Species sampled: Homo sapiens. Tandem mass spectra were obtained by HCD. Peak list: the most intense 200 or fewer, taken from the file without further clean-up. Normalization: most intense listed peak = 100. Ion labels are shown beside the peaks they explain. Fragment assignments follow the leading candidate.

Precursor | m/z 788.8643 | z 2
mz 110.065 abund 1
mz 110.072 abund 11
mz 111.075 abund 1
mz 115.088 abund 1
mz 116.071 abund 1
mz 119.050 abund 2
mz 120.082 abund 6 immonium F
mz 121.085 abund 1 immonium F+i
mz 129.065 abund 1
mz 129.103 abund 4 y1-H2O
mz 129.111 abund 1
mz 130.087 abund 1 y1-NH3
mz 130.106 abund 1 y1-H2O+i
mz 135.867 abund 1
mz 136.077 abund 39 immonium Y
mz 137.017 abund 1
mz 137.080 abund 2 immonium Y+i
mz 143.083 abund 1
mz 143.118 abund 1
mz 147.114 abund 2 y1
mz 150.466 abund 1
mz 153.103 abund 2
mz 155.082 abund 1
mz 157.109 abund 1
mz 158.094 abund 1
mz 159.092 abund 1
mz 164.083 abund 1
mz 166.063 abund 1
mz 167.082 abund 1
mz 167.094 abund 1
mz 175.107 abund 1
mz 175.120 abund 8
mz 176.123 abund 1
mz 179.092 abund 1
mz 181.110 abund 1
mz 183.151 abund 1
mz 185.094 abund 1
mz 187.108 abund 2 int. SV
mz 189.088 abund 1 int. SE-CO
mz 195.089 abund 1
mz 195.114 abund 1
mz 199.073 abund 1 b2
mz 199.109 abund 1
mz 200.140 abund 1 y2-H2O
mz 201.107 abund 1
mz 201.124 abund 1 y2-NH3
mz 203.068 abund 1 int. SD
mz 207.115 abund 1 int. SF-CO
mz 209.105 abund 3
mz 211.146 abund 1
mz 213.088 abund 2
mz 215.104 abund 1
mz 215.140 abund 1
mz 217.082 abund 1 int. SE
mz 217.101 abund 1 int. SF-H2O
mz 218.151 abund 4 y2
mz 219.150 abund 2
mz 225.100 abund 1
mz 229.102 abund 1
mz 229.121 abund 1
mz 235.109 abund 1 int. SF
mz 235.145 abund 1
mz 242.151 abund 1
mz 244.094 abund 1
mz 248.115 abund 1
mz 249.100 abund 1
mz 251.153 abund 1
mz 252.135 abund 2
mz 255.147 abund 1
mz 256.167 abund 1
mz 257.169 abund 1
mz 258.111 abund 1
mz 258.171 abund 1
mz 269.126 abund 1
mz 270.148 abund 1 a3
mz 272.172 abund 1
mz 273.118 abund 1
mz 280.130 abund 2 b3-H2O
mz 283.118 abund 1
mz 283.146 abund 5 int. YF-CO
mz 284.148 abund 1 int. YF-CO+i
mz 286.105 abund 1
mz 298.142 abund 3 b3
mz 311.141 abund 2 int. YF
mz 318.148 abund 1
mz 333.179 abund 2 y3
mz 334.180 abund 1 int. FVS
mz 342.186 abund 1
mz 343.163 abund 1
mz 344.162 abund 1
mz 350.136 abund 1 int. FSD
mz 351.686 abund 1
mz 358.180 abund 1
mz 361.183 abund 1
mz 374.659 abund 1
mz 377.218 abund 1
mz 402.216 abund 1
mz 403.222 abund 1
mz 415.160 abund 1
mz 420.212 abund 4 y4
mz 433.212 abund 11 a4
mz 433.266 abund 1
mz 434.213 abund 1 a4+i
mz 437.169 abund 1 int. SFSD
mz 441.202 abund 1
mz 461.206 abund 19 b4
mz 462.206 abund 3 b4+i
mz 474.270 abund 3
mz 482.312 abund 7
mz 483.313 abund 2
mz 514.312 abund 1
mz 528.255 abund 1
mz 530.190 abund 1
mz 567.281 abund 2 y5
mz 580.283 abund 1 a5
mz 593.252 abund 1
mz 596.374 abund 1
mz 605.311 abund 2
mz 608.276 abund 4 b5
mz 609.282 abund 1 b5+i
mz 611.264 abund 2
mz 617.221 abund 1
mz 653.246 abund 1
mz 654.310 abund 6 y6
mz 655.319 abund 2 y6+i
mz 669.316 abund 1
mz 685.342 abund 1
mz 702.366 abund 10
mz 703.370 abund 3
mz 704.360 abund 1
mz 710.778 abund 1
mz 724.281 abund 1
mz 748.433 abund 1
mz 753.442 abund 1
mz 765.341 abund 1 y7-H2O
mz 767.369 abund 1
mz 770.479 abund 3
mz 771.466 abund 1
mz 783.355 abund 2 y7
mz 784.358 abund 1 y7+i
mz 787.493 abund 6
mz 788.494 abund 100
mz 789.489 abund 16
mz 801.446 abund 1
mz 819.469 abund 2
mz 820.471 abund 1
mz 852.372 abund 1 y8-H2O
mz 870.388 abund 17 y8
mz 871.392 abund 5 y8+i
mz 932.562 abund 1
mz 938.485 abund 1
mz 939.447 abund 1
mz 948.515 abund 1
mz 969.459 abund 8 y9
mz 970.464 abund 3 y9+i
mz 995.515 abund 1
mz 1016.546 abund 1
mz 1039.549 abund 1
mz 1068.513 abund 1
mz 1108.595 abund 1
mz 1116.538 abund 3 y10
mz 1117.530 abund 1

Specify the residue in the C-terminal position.
Lysine, symbol K.

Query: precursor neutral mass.
Result 1575.714 Da; calc: (m/z − 1.00728) × 2.

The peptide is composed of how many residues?
Length: 14 residues.

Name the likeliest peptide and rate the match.
(-17.03)-QSVYFVSESFSDAK (99%)